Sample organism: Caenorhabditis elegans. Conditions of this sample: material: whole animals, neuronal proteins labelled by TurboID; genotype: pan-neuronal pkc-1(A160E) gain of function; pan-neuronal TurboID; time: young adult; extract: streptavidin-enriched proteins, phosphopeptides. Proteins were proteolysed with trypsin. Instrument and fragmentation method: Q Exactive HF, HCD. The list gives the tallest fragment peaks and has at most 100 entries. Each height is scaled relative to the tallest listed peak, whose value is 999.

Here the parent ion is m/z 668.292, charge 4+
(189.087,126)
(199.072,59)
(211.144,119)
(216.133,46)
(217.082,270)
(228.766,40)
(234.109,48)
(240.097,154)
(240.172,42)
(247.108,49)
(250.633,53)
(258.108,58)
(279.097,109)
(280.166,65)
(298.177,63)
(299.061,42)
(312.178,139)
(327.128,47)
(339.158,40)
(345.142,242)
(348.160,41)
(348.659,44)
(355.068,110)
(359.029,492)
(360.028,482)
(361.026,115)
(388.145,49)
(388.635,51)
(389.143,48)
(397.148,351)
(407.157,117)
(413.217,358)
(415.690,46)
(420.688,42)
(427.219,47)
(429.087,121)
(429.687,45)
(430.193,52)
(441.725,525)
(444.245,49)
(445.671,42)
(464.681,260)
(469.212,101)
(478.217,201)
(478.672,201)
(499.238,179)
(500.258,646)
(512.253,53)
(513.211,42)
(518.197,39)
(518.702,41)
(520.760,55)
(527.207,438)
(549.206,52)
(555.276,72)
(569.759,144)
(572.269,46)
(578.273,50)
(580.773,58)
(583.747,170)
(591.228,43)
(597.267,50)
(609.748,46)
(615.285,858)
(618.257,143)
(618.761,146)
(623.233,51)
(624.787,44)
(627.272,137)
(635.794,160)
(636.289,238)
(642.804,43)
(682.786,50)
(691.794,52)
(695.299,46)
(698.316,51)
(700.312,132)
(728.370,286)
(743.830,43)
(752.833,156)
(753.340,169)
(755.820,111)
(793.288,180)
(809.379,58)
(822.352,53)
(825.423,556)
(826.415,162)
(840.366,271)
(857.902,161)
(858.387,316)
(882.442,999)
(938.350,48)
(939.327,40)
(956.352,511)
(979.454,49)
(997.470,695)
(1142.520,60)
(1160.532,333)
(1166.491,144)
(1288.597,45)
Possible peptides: {"KSS[+79.9663]AHSDYPISEQYDGPLDSTHR": "moderate", "KS[+79.9663]SAHSDYPISEQYDGPLDSTHR": "very low"}
From protein: 63 kDa sperm flagellar membrane protein (CELE_ZC247.1, G5EBP5)
Fragment matches, taking the likeliest candidate:
- int. ST, 189.09
- int. SE-18, 199.07
- int. PI, 211.14
- b2, 216.13
- int. SE, 217.08
- int. EQ-18, 240.10
- y4^2, 250.63
- int. EQ, 258.11
- int. DY, 279.10
- int. PIS-18, 280.17
- int. PIS, 298.18
- y2, 312.18
- int. SEQ-18, 327.13
- int. SEQ, 345.14
- b7-98^2, 348.16
- b7-18^2, 388.15
- b7-17^2, 388.64
- b7^2, 397.15
- int. QYD, 407.16
- y7^2, 413.22
- int. PISE, 427.22
- b8-98^2, 429.69
- y8^2, 441.73
- b9-98^2, 478.22
- y9^2, 499.24
- y4, 500.26
- b9-18^2, 518.20
- b9-18^2 M+1, 518.70
- b9^2, 527.21
- int. PISEQ, 555.28
- y15^3, 572.27
- b11-98^2, 578.27
- y10^2, 580.77
- b10^2, 583.75
- b5, 591.23
- y5, 615.29
- b11-18^2, 618.26
- b11-18^2 M+1, 618.76
- y11-18^2, 635.79
- y11-17^2, 636.29
- b12-98^2, 642.80
- b12-18^2, 682.79
- y12-18^2, 700.31
- y6, 728.37
- y13-18^2, 743.83
- y13^2, 752.83
- y13^2 M+1, 753.34
- b13^2, 755.82
- b7, 793.29
- y14^2, 809.38
- y7, 825.42
- y15^2, 857.90
- y8, 882.44
- b8-18, 938.35
- b8-17, 939.33
- b8, 956.35
- y9-18, 979.45
- y9, 997.47
- y10-18, 1142.52
- y10, 1160.53
- b10, 1166.49
- y11, 1288.60